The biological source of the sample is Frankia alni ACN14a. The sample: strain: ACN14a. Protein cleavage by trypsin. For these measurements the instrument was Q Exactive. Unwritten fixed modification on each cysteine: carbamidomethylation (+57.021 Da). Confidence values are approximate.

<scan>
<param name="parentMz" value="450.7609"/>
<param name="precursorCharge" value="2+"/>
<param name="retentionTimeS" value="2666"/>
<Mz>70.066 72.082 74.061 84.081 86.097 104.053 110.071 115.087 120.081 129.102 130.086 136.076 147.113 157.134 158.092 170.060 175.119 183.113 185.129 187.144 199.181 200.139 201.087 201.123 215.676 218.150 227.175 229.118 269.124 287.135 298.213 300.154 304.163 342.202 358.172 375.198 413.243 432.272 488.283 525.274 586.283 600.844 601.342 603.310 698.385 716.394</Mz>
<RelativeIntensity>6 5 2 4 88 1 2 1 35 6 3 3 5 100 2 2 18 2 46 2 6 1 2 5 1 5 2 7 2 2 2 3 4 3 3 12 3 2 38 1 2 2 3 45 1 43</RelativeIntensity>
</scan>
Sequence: ALLDLAER 0.99
Modifications: none
Mass error: -0.4 ppm
Explained intensity: 82%
Bonds covered: 6 of 7
Protein match: CRP-like cAMP-activated global transcriptional regulator (FRAAL6556, Q0RBK5)
Location: 176-183
Protein's organism: Frankia alni
Observed mass: 899.507 Da
Order not fixed by the main ion series: A1-L2
Fragment matches:
157.134	a2
86.097	Imm-L/I
185.129	b2
603.310	y5
716.394	y6
488.283	y4
175.119	y1
375.198	y3
229.118	int(LD)
199.181	int(LL-28)
201.123	int(LD-28)
304.163	y2
358.172	y3-17
342.202	int(LLD)
300.154	int(DLA)
413.243	b4
158.092	y1-17
287.135	y2-17
201.087	int(AE)
227.175	int(LL)
298.213	b3
586.283	y5-17
698.385	y6-18